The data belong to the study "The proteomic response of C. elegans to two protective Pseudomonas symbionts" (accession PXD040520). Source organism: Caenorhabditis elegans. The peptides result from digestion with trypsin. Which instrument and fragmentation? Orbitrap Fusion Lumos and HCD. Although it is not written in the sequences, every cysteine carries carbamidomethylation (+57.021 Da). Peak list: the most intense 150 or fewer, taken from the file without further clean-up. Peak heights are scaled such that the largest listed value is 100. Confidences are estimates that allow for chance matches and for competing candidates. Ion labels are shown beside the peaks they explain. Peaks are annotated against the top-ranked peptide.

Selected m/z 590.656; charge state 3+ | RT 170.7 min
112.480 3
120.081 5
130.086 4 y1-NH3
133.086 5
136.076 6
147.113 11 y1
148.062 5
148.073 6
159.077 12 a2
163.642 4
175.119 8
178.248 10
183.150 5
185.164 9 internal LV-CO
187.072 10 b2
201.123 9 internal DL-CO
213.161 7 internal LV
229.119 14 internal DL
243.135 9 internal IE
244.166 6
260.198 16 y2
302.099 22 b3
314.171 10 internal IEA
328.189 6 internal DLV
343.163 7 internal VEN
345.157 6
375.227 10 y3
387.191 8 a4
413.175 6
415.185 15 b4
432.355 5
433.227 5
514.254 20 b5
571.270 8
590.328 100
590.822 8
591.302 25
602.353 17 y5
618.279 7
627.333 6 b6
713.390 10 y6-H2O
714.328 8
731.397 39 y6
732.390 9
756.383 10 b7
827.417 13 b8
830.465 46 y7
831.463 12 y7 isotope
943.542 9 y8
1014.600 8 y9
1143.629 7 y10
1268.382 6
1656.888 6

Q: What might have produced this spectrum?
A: DADLVIEAIVENIDIK
How sure: 99%

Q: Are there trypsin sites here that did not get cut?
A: Missed sites: 0.

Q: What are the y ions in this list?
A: y1, y2, y3, y5, y6, y7, y8, y9 and y10.

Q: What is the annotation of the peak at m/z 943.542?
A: For m/z 943.542, the assignment is y8: the last 8 residues (IVENIDIK), charge 1+.